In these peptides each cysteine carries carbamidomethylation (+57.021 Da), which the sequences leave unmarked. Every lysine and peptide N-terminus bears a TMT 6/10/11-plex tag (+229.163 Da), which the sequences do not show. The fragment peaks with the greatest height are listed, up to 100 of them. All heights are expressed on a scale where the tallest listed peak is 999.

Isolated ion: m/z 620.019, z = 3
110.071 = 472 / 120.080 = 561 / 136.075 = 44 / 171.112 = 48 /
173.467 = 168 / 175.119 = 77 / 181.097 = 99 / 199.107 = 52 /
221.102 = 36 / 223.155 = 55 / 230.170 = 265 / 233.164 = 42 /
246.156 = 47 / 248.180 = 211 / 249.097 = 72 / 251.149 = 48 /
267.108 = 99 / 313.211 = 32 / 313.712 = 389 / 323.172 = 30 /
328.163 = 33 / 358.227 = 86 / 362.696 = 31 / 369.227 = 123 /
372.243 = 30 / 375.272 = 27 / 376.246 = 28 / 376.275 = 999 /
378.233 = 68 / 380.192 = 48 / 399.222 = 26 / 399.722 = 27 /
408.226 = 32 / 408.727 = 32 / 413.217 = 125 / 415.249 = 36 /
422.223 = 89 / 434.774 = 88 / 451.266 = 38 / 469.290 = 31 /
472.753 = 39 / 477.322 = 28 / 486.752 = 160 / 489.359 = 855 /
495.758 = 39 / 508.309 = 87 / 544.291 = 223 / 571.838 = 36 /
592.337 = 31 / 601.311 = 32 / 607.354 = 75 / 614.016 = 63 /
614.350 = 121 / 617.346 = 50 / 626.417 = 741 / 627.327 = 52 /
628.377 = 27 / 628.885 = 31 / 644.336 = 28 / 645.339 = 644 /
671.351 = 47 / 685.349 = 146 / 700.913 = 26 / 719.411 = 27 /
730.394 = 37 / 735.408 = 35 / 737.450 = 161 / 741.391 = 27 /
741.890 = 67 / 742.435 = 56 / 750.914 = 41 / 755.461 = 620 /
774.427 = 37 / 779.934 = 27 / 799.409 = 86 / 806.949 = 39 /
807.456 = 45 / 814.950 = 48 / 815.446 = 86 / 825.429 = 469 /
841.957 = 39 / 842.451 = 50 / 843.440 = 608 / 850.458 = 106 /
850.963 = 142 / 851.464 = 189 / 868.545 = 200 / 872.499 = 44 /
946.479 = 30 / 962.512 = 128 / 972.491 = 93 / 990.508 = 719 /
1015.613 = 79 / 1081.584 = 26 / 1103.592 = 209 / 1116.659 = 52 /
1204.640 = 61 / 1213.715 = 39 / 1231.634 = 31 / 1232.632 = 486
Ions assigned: immonium H 110.07 | immonium F 120.08 | int(TP-CO) 171.11 | int(TP-H2O) 181.10 | int(TP) 199.11 | int(HI-CO) 223.16 | cleaved tag 230.17 | int(EH-H2O) 249.10 | int(HI) 251.15 | int(EH) 267.11 | y(3) 2+ 313.71 | b(1) 358.23 | y(4)-H2O 2+ 369.23 | y(1) 376.28 | y(4) 2+ 378.23 | int(IEH) 380.19 | b(2) 415.25 | y(5) 2+ 434.77 | y(2) 489.36 | y(6) 2+ 508.31 | b(3) 544.29 | y(8) 2+ 607.35 | p-H2O 3+ 614.02 | p-H2O 3+ isotope 614.35 | a(4) 617.35 | y(3) 626.42 | b(4)-H2O 627.33 | b(4) 645.34 | b(10) 2+ 685.35 | y(4)-H2O 737.45 | b(11) 2+ 741.89 | y(11) 2+ 750.91 | y(4) 755.46 | a(6) 815.45 | b(6)-H2O 825.43 | b(6) 843.44 | y(5) 868.55 | a(7) 962.51 | b(7)-H2O 972.49 | b(7) 990.51 | y(6) 1015.61 | b(8) 1103.59 | y(7) 1116.66 | a(9) 1204.64 | y(8) 1213.72 | b(9) 1232.63
Putative IDs:
* QGETPTFIEHIK (confidence 0.99)
Mods: only the fixed ones
Elemental formula: C79[13C]8H138N18[15N]2O24
Monoisotopic mass: 1857.0402 Da
Intensity explained: 79%
Bonds covered: 11 of 11
Protein's organism: Chaetomium thermophilum
Residues the ladder does not order: none

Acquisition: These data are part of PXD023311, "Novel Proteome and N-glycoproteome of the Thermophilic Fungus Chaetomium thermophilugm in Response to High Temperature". Sample: Thermochaetoides thermophila. The sample: strain: CGMCC 3.17990; material: mycelium; medium: CCM medium; time: 3 days growth; temperature: 30, 50 and 55 °C mixed in one TMT set; fraction: 18. Cleavage enzyme: trypsin. Instrument used: Q Exactive Plus. Fragmentation used: HCD.